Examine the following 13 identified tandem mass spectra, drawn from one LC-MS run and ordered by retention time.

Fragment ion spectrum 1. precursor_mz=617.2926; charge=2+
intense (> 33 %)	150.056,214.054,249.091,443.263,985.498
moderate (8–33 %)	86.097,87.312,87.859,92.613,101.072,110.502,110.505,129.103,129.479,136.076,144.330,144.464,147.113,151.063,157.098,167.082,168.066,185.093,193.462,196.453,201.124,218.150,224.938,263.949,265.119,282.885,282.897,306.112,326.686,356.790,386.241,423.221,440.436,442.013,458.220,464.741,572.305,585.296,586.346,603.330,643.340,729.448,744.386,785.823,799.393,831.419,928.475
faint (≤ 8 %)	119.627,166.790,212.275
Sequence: TM[Oxidation]GPSTAEGPAAK
Probability correct: 99%
Alternative assignments: none
PTMs: oxidation on M2
Backbone bonds with an ion: 10 of 12
Measured neutral mass: 1232.571 Da
Identified fragments: 129.103 (y1-18); 147.113 (y1); 185.093 (b2-64); 201.124 (y2-17); 218.150 (y2); 249.091 (b2); 306.112 (b3); 386.241 (y4); 443.263 (y5); 464.741 (y10(2+)); 572.305 (y6); 585.296 (precursor-64(2+)); 643.340 (y7); 744.386 (y8); 831.419 (y9); 928.475 (y10); 985.498 (y11)

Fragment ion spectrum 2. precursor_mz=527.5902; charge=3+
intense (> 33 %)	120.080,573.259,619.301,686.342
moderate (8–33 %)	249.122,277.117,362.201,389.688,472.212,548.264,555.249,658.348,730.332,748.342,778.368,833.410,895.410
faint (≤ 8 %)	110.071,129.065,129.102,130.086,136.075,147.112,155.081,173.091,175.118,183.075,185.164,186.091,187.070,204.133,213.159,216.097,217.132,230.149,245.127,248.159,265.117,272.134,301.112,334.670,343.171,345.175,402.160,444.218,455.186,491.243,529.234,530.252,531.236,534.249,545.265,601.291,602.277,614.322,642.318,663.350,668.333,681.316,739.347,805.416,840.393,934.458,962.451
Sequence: RDAETLFEAGENTK
Probability correct: 99%
Alternative assignments: none
PTMs: none
Backbone bonds with an ion: 12 of 13
Measured neutral mass: 1579.749 Da
Identified fragments: 120.080 (F immonium); 129.065 (int(AG)); 129.102 (y1-18); 130.086 (y1-17); 147.112 (y1); 173.091 (y3-17(2+)); 187.070 (int(DA)); 216.097 (int(NT)); 230.149 (y2-18); 248.159 (y2); 249.122 (int(FE-28)); 272.134 (b2); 277.117 (int(FE)); 301.112 (int(GEN)); 334.670 (b6-18(2+)); 343.171 (b3); 345.175 (y3-17); 362.201 (y3); 402.160 (int(GENT)); 444.218 (a4); 455.186 (b4-17); 472.212 (b4); 491.243 (y4); 530.252 (y5-18); 531.236 (y5-17); 545.265 (a5); 548.264 (y5); 555.249 (b5-18); 573.259 (b5); 601.291 (y6-18); 602.277 (y6-17); 619.301 (y6); 658.348 (a6); 668.333 (b6-18); 686.342 (b6); 730.332 (y7-18); 748.342 (y7); 805.416 (a7); 833.410 (b7); 895.410 (y8); 934.458 (a8); 962.451 (b8)

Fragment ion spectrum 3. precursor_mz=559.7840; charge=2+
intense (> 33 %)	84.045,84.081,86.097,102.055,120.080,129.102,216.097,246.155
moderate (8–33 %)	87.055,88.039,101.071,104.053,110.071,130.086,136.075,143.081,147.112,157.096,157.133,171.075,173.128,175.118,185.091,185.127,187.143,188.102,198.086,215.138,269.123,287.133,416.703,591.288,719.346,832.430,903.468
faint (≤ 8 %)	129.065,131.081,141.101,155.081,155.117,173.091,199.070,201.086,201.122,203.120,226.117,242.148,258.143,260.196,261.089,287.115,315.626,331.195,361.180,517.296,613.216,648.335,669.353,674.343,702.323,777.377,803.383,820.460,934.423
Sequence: NTALQMVDAR
Probability correct: 99%
Alternative assignments: none
PTMs: none
Backbone bonds with an ion: 7 of 9
Measured neutral mass: 1117.553 Da
Identified fragments: 84.045 (Q-17 immonium); 86.097 (L/I immonium); 87.055 (a1); 88.039 (D immonium); 101.071 (Q immonium); 104.053 (M immonium); 175.118 (y1); 188.102 (a2); 198.086 (b2-18); 199.070 (b2-17); 216.097 (b2); 246.155 (y2); 269.123 (b3-18); 287.133 (b3); 361.180 (y3); 591.288 (y5); 702.323 (y6-17); 719.346 (y6); 832.430 (y7); 903.468 (y8)

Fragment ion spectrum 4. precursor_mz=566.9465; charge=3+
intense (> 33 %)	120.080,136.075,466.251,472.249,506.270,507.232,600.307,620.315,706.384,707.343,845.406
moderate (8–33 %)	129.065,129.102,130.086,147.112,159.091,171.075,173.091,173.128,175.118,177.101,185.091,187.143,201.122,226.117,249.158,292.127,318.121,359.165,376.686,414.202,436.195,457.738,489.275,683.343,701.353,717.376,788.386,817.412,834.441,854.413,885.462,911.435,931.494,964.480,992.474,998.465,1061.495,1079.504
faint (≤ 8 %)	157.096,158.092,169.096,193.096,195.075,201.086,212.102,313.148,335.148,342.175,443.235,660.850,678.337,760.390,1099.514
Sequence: RSDIQTSGFSLATC[Carbamidomethyl]R
Probability correct: 99%
Alternative assignments: none
PTMs: carbamidomethylation on C14
Backbone bonds with an ion: 12 of 14
Measured neutral mass: 1697.818 Da
Identified fragments: 120.080 (F immonium); 158.092 (y1-17); 173.091 (int(AT)); 173.128 (int(SL-28)); 175.118 (y1); 201.122 (int(SL)); 292.127 (int(SGF)); 318.121 (y2-17); 335.148 (y2); 342.175 (b6-18(2+)); 359.165 (b3); 414.202 (b8-18(2+)); 436.195 (y3); 472.249 (b4); 507.232 (y4); 600.307 (b5); 620.315 (y5); 683.343 (b6-18); 701.353 (b6); 707.343 (y6); 760.390 (a7); 788.386 (b7); 817.412 (a8); 845.406 (b8); 854.413 (y7); 911.435 (y8); 964.480 (a9); 992.474 (b9); 998.465 (y9); 1061.495 (b10-18); 1079.504 (b10); 1099.514 (y10)

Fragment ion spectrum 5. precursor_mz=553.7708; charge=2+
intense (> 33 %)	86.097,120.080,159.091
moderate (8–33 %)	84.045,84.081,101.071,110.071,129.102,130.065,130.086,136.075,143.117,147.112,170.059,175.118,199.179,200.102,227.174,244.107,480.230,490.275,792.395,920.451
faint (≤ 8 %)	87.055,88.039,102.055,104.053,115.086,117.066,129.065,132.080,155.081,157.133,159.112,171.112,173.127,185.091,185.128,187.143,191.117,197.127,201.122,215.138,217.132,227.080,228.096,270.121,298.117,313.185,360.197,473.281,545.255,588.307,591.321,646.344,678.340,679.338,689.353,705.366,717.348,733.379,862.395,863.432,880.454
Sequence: WGASNTPFAR
Probability correct: 99%
Alternative assignments: none
PTMs: none
Backbone bonds with an ion: 7 of 9
Measured neutral mass: 1105.527 Da
Identified fragments: 87.055 (N immonium); 120.080 (F immonium); 159.091 (W immonium); 175.118 (y1); 244.107 (b2); 490.275 (y4); 545.255 (precursor-17(2+)); 591.321 (y5); 705.366 (y6); 792.395 (y7); 863.432 (y8); 920.451 (y9)

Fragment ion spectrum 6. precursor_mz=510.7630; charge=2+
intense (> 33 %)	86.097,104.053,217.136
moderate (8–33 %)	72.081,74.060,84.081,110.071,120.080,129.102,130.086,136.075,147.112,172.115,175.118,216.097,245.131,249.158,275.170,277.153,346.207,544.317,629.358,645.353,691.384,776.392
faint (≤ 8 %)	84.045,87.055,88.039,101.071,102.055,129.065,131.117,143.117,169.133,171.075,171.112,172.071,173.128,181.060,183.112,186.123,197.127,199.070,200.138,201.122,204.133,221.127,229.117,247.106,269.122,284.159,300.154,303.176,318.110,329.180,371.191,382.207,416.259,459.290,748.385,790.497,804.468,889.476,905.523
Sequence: MLMGELAAGK
Probability correct: 99%
Alternative assignments: none
PTMs: none
Backbone bonds with an ion: 8 of 9
Measured neutral mass: 1019.511 Da
Identified fragments: 84.045 (E-18 immonium); 84.081 (K-17 immonium); 86.097 (L/I immonium); 101.071 (int(AG-28)); 102.055 (E immonium); 104.053 (M immonium); 129.065 (int(AG)); 129.102 (y1-18); 130.086 (y1-17); 147.112 (y1); 186.123 (y2-18); 204.133 (y2); 217.136 (a2); 245.131 (b2); 275.170 (y3); 300.154 (int(GEL)); 318.110 (int(MGE)); 329.180 (y4-17); 346.207 (y4); 371.191 (int(GELA)); 459.290 (y5); 645.353 (y7); 776.392 (y8); 889.476 (y9)

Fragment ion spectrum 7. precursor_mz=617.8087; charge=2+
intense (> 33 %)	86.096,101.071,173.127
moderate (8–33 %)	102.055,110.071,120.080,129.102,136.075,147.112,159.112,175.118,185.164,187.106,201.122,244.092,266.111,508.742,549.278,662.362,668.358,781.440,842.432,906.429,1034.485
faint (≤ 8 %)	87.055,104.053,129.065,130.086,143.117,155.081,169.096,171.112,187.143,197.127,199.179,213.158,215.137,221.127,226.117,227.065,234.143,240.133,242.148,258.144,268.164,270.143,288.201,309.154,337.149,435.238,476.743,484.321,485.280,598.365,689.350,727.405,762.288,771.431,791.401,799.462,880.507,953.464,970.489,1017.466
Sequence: SLQDELNM[Oxidation]LR
Probability correct: 99%
Alternative assignments: none
PTMs: oxidation on M8
Backbone bonds with an ion: 8 of 9
Measured neutral mass: 1233.603 Da
Identified fragments: 86.096 (L/I immonium); 87.055 (N immonium); 101.071 (Q immonium); 102.055 (E immonium); 104.053 (M immonium); 173.127 (a2); 175.118 (y1); 201.122 (b2); 242.148 (int(LQ)); 244.092 (int(QD)); 288.201 (y2); 435.238 (y3); 485.280 (y4-64); 508.742 (y8-18(2+)); 549.278 (y4); 598.365 (y5-64); 662.362 (y5); 727.405 (y6-64); 791.401 (y6); 842.432 (y7-64); 906.429 (y7); 970.489 (y8-64); 1017.466 (y8-17); 1034.485 (y8)

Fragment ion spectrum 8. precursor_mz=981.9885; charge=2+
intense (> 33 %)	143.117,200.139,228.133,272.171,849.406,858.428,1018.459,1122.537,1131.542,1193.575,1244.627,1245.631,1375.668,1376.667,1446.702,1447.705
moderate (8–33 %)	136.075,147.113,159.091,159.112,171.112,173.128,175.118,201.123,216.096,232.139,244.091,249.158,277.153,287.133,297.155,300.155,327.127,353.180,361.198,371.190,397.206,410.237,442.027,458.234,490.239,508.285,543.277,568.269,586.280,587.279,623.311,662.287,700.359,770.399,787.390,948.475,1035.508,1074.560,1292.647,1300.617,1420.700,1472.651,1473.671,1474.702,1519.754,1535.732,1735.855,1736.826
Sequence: NISLDQVASSVPEDYIGR
Probability correct: 99%
Alternative assignments: none
PTMs: none
Backbone bonds with an ion: 13 of 17
Measured neutral mass: 1961.962 Da
Identified fragments: 136.075 (Y immonium); 175.118 (y1); 200.139 (a2); 228.133 (b2); 232.139 (y2); 297.155 (b3-18); 371.190 (int(SSVP)); 410.237 (b4-18); 508.285 (y4); 543.277 (b5); 623.311 (y5); 770.399 (b7); 849.406 (y7); 948.475 (y8); 1035.508 (y9); 1122.537 (y10); 1193.575 (y11); 1292.647 (y12); 1420.700 (y13); 1535.732 (y14); 1735.855 (y16)
Probable second peptide in the scan: GIESQAMLLC[Carbamidomethyl]ASIEGEPR, charge 2, m/z 980.98; its peaks: 171.112 (b2); 272.171 (y2); 300.155 (b3); 458.234 (y4); 586.280 (b6); 587.279 (y5); 700.359 (y6); 787.390 (y7); 858.428 (y8); 1018.459 (y9); 1131.542 (y10); 1244.627 (y11); 1375.668 (y12); 1446.702 (y13)

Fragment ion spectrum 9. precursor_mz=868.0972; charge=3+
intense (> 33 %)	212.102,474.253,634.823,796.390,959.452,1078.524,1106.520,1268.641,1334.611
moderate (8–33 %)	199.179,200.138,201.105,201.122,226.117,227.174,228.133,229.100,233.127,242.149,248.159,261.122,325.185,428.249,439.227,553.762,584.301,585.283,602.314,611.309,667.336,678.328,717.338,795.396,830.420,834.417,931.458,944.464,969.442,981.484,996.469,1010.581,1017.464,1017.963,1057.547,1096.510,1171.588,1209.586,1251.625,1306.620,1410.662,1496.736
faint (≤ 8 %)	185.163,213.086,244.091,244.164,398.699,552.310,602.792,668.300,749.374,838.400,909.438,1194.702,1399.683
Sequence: RPLEDAGGYFPMPNLNIDQPETK
Probability correct: 90%
Alternative assignments: none
PTMs: none
Backbone bonds with an ion: 14 of 22
Measured neutral mass: 2601.270 Da
Identified fragments: 200.138 (int(NL-28)); 201.105 (int(PM-28)); 212.102 (int(PN)); 226.117 (int(QP)); 228.133 (int(NL)); 229.100 (int(PM)); 244.091 (int(DQ)); 248.159 (y2); 325.185 (int(PNL)); 398.699 (b8(2+)); 439.227 (int(PNLN)); 474.253 (y4); 552.310 (int(PNLNI)); 553.762 (b10(2+)); 584.301 (y5-18); 585.283 (y5-17); 602.314 (y5); 611.309 (b5); 634.823 (y11(2+)); 667.336 (int(PNLNID)); 717.338 (y6); 796.390 (b8); 830.420 (y7); 931.458 (a9); 944.464 (y8); 959.452 (b9); 996.469 (y18(2+)); 1057.547 (y9); 1078.524 (a10); 1106.520 (b10); 1171.588 (y10); 1251.625 (y11-17); 1268.641 (y11); 1306.620 (a12); 1334.611 (b12); 1399.683 (y12); 1496.736 (y13)

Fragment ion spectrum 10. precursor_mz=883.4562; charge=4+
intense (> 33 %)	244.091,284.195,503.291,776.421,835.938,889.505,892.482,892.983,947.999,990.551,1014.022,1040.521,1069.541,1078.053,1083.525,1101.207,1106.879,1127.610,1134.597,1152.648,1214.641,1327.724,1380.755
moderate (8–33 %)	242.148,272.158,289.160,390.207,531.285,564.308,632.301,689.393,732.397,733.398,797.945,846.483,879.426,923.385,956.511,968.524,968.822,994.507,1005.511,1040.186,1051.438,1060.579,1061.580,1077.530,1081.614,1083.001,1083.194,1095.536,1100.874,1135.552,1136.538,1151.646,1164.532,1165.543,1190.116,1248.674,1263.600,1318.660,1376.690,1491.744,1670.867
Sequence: VLAESQNHQQQLQDQLSQQLSHTLSSVLTNR
Probability correct: 99%
Alternative assignments: none
PTMs: none
Backbone bonds with an ion: 21 of 30
Measured neutral mass: 3529.796 Da
Identified fragments: 242.148 (int(QL)); 244.091 (int(QD)); 284.195 (b3); 289.160 (y2); 390.207 (y3); 503.291 (y4); 564.308 (y10(2+)); 632.301 (b11(2+)); 689.393 (y6); 776.421 (y7); 835.938 (y15(2+)); 879.426 (b8); 889.505 (y8); 892.482 (y16(2+)); 892.983 (y16(2+)+i); 947.999 (y17-17(2+)); 956.511 (y17(2+)); 990.551 (y9); 1005.511 (y18-17(2+)); 1014.022 (y18(2+)); 1040.186 (y27(3+)); 1040.521 (y27(3+)+i); 1069.541 (y19-17(2+)); 1078.053 (y19(2+)); 1083.194 (y28(3+)); 1083.525 (y28(3+)+i); 1106.879 (y29(3+)); 1127.610 (y10); 1134.597 (y20(2+)); 1135.552 (b10); 1190.116 (y21-17(2+)); 1214.641 (y11); 1263.600 (b11); 1327.724 (y12); 1376.690 (b12); 1670.867 (y15)

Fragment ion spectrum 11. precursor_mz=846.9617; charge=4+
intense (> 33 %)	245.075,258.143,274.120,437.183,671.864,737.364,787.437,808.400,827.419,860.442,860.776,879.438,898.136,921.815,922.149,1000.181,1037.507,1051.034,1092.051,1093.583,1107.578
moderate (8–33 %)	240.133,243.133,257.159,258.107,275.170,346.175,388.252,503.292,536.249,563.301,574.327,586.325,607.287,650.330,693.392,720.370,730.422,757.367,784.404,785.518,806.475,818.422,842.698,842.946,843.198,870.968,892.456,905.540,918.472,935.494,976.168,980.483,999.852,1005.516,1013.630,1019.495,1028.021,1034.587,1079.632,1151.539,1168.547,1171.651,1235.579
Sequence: FRAPELLFRPDLIGDESSGIHEVLAYAIQK
Probability correct: 90%
Alternative assignments: none
PTMs: none
Backbone bonds with an ion: 13 of 29
Measured neutral mass: 3383.818 Da
Identified fragments: 257.159 (y2-18); 258.143 (y2-17); 275.170 (y2); 388.252 (y3); 586.325 (y10(2+)); 671.864 (b11(2+)); 693.392 (y6); 784.404 (b21(3+)); 806.475 (y7); 827.419 (b22(3+)); 842.698 (precursor-17(4+)); 842.946 (precursor-17(4+)+i); 843.198 (precursor-17(4+)+2i); 860.442 (b23(3+)); 860.776 (b23(3+)+i); 870.968 (b15(2+)); 898.136 (b24(3+)); 905.540 (y8); 921.815 (b25(3+)); 922.149 (b25(3+)+i); 935.494 (b16(2+)); 976.168 (b26(3+)); 999.852 (b27(3+)); 1000.181 (b27(3+)+i); 1034.587 (y9); 1051.034 (b19(2+)); 1107.578 (b20(2+)); 1171.651 (y10)

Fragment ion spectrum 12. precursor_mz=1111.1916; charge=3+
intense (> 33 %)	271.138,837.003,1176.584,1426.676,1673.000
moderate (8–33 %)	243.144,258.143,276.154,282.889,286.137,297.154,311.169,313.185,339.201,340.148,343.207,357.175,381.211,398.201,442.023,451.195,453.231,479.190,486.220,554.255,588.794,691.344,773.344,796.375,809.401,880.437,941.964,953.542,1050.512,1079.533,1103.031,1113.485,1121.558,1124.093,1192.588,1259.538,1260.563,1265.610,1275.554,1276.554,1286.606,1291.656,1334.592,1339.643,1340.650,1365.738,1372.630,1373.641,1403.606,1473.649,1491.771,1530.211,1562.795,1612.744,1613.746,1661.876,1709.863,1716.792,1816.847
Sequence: GVEEAMGVENSGVLYALWSYPAQAADELSFK
Probability correct: 90%
Alternative assignments: none
PTMs: none
Backbone bonds with an ion: 13 of 30
Measured neutral mass: 3330.553 Da
Identified fragments: 258.143 (a3); 271.138 (int(AQA)); 286.137 (b3); 297.154 (int(PAQ)); 381.211 (y3); 486.220 (b5); 554.255 (int(PAQAAD)); 588.794 (y11(2+)); 773.344 (b8); 809.401 (y7); 880.437 (y8); 1079.533 (y10); 1176.584 (y11); 1259.538 (b13); 1339.643 (y12); 1340.650 (y12+i); 1372.630 (b14); 1373.641 (b14+i); 1426.676 (y13); 1612.744 (y14); 1613.746 (y14+i)

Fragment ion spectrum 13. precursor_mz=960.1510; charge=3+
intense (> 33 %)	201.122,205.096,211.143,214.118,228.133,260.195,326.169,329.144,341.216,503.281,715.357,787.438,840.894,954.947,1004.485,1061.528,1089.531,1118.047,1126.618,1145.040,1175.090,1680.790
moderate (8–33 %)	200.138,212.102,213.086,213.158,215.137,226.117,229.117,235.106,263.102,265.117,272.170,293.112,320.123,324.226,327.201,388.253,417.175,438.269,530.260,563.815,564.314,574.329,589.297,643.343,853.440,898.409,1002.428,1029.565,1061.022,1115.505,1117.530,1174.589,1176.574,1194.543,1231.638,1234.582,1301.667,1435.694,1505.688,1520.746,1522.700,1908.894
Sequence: GFDPLLNLVLDGTIEYMRDPDDQLK picked at isotope +1
Probability correct: 90%
Alternative assignments: none
PTMs: none
Backbone bonds with an ion: 16 of 24
Measured neutral mass: 2877.431 Da (M+1 peak)
Identified fragments: 205.096 (b2); 260.195 (y2); 320.123 (b3); 324.226 (int(PLL)); 326.169 (int(DPL)); 327.201 (int(NLV)); 341.216 (int(LLN)); 388.253 (y3); 417.175 (b4); 438.269 (int(PLLN)); 503.281 (y4); 530.260 (b5); 643.343 (b6); 715.357 (y6); 840.894 (y14(2+)); 853.440 (b8-17); 898.409 (y15(2+)); 954.947 (y16(2+)); 1004.485 (y17(2+)); 1061.022 (y18(2+)); 1061.528 (y18(2+)+i); 1117.530 (y9); 1118.047 (y19(2+)); 1174.589 (y20(2+)); 1175.090 (y20(2+)+i); 1505.688 (y12-17); 1522.700 (y12); 1680.790 (y14); 1908.894 (y16)

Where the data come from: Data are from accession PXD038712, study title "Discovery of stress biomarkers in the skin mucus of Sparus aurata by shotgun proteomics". The sample comes from Sparus aurata. Sample conditions: material: skin mucus; treatment: hypoxia. enzyme=trypsin. The experiment used Q Exactive as its mass spectrometer.